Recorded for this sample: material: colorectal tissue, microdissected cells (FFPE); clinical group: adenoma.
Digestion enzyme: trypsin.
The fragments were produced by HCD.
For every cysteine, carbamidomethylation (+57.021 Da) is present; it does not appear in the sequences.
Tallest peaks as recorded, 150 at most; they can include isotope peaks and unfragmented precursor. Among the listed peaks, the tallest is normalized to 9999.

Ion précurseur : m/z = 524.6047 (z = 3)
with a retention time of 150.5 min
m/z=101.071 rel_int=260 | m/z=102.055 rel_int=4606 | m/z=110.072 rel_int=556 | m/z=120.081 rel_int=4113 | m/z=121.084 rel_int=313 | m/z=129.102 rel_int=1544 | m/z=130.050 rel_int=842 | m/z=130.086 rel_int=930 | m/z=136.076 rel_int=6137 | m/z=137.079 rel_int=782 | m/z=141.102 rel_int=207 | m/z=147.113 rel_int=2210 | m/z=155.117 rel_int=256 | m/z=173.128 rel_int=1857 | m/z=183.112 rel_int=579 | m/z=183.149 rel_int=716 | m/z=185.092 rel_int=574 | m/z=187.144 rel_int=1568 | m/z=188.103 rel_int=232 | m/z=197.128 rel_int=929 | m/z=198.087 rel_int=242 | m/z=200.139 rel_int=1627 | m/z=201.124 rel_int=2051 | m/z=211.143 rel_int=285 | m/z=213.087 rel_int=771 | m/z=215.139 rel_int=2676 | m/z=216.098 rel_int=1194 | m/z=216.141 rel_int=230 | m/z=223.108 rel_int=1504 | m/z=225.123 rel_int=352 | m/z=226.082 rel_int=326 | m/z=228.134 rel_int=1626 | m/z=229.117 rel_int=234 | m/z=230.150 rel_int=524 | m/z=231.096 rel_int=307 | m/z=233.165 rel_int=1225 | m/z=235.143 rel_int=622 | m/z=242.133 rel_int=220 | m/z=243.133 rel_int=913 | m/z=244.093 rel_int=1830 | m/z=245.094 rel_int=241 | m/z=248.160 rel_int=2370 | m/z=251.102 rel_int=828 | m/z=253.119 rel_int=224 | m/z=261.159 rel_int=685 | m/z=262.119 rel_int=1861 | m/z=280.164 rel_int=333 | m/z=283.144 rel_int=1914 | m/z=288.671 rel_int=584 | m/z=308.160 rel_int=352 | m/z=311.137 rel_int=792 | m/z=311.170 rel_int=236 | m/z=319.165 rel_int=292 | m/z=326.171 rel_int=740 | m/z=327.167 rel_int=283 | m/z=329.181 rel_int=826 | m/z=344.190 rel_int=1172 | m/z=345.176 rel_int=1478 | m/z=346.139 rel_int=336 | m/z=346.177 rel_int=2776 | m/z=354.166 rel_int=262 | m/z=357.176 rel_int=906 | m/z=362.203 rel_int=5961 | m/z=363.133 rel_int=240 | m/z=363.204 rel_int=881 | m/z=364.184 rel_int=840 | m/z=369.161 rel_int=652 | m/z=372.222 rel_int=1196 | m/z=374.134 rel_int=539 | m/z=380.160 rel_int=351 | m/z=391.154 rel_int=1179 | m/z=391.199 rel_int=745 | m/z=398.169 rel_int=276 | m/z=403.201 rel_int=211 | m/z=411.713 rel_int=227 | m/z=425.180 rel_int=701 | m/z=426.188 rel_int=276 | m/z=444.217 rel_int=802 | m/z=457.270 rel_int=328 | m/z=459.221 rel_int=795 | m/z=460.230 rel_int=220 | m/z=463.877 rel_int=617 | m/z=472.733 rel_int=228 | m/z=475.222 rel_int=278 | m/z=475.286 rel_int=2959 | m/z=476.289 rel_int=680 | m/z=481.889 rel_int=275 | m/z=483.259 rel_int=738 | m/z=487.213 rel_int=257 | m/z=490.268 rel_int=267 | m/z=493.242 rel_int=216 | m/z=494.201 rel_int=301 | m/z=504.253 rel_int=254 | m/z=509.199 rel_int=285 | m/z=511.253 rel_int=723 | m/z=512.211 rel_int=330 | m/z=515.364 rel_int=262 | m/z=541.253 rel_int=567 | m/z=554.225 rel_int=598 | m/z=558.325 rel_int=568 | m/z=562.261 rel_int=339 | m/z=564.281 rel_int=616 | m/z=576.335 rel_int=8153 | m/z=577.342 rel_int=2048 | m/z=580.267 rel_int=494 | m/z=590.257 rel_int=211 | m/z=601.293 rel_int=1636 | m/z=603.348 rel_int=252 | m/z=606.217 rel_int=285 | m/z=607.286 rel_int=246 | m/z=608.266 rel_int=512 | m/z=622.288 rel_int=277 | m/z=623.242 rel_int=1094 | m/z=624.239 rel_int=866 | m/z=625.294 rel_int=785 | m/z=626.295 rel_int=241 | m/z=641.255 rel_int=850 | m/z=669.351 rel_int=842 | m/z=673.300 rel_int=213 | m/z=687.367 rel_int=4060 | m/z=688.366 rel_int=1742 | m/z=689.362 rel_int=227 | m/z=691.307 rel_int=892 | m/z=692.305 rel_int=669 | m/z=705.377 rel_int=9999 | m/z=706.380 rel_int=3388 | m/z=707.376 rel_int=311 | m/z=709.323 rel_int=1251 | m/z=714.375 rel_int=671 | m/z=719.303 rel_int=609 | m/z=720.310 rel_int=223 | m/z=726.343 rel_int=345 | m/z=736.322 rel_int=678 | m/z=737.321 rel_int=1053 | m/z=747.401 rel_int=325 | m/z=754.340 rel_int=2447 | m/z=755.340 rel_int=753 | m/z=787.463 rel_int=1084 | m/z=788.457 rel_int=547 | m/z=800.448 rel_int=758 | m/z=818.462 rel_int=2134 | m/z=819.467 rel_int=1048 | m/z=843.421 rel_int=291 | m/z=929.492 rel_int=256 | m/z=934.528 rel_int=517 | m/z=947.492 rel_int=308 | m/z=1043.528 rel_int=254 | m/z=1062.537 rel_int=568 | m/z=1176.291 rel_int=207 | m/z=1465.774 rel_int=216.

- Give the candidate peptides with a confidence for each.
  LSYFNELETINTK
Confidence: 99%
Could also be: none found

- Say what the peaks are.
  102.06 -> immonium E; 120.08 -> immonium F; 121.08 -> immonium F+i; 129.10 -> y1-H2O; 130.09 -> y1-NH3; 136.08 -> immonium Y; 137.08 -> immonium Y+i; 147.11 -> y1; 173.13 -> a2; 183.11 -> b2-H2O; 187.14 -> int(TI-CO); 188.10 -> int(NT-CO); 197.13 -> int(TI-H2O); 198.09 -> int(NT-H2O); 200.14 -> int(IN-CO); 201.12 -> b2; 213.09 -> int(ET-H2O); 215.14 -> int(TI); 216.10 -> int(NT); 216.14 -> int(TI)+i; 223.11 -> int(SY-CO); 225.12 -> int(EL-H2O); 226.08 -> int(NE-H2O); 228.13 -> int(IN); 230.15 -> y2-H2O; 231.10 -> int(ET); 243.13 -> int(EL); 244.09 -> int(NE); 245.09 -> int(NE)+i; 248.16 -> y2; 251.10 -> int(SY); 262.12 -> int(FN); 283.14 -> int(YF-CO); 288.67 -> y5²⁺; 311.14 -> int(YF); 311.17 -> int(TIN-H2O); 329.18 -> int(TIN); 344.19 -> y3-H2O; 345.18 -> y3-NH3; 346.18 -> b3-H2O; 357.18 -> int(NEL); 362.20 -> y3; 363.20 -> y3+i; 364.18 -> b3; 380.16 -> int(SYF-H2O); 398.17 -> int(SYF); 425.18 -> int(YFN); 475.29 -> y4; 476.29 -> y4+i; 483.26 -> a4; 493.24 -> b4-H2O; 511.25 -> b4; 512.21 -> int(SYFN); 554.23 -> int(YFNE); 558.33 -> y5-H2O; 576.34 -> y5; 577.34 -> y5+i; 607.29 -> b5-H2O; 608.27 -> b5-NH3; 625.29 -> b5; 626.30 -> b5+i; 687.37 -> y6-H2O; 688.37 -> y6-H2O+i; 705.38 -> y6; 706.38 -> y6+i; 726.34 -> a6; 754.34 -> b6; 755.34 -> b6+i; 800.45 -> y7-H2O; 818.46 -> y7; 819.47 -> y7+i; 929.49 -> y8-H2O; 1043.53 -> y9-H2O

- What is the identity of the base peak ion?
  The peak at m/z 705.377 is the ion y6, which here means the last 6 residues (ETINTK), charge 1+.